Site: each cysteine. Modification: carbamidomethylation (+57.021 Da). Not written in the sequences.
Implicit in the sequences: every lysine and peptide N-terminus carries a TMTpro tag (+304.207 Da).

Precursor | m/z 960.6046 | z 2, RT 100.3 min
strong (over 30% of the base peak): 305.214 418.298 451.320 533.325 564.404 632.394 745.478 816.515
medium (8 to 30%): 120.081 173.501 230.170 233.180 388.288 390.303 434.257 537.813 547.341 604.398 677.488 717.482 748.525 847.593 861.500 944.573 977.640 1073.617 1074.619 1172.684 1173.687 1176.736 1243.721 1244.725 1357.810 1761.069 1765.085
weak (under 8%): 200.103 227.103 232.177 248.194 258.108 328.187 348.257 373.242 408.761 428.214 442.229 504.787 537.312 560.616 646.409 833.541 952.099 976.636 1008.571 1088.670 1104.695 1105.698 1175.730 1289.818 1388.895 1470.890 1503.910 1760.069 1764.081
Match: LDVLAQEVALLK
ID confidence: near certain
Modifications: only the fixed ones
Elemental formula: C76[13C]14H156N16[15N]4O24
Theoretical neutral mass: 1919.1952 Da
Precursor mass error: -0.3 ppm
Matched intensity: 70%
Bonds covered: 11 of 11
Measured neutral mass: 1919.195 Da
Stretches of unproven order: none
Peak identities: 533.325 = b2; 451.320 = y1; 632.394 = b3; 418.298 = b1; 564.404 = y2; 745.478 = b4; 816.515 = b5; 305.214 = whole tag; 1074.619 = b7 isotope; 748.525 = y4; 677.488 = y3; 1073.617 = b7; 944.573 = b6; 390.303 = a1; 847.593 = y5; 1172.684 = b8; 1243.721 = b9; 604.398 = a3; 977.640 = y6 isotope; 717.482 = a4; 976.636 = y6; 1105.698 = y7 isotope; 1104.695 = y7; 952.099 = precursor-NH3 2+; 200.103 = AQ internal; 258.108 = QE internal; 428.214 = AQEV internal; 442.229 = LAQE internal; 328.187 = DVL internal; 1175.730 = y8

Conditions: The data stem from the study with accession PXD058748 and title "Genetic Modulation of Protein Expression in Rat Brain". The sample was prepared from Rattus norvegicus. Experimental condition: material: whole brain. The proteins had been digested by trypsin. MS instrument: Orbitrap Fusion | fragmentation: HCD.